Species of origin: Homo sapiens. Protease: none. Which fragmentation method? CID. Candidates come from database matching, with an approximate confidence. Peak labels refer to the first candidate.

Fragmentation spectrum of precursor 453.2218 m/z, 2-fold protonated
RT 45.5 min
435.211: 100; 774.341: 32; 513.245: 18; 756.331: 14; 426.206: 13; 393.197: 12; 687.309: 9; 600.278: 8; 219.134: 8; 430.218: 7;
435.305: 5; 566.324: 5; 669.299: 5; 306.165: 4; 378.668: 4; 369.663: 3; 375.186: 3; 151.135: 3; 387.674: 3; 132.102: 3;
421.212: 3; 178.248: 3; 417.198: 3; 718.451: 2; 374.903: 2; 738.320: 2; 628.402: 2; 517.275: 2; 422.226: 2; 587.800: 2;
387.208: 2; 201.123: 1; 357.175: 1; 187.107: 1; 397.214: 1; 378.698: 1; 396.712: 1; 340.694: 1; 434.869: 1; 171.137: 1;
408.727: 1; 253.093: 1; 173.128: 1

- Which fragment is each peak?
  132.102 [y1 +L] | 219.134 [y2 +S] | 306.165 [y3 +S] | 393.197 [y4 +S] | 253.093 [b2 +DH] | 513.245 [b4 +FI] | 600.278 [b5 +S] | 687.309 [b6 +S] | 774.341 [b7 +S] | 387.674 [b7++] | 201.123 [y2-H2O] | 375.186 [y4-H2O] | 669.299 [b6-H2O] | 756.331 [b7-H2O] | 378.668 [b7-H2O++]

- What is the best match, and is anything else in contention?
  DHFISSSL
P(correct): 99%

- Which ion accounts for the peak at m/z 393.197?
  The ion y4 gives the peak at m/z 393.197; it corresponds to the last 4 residues (SSSL), charge 1+.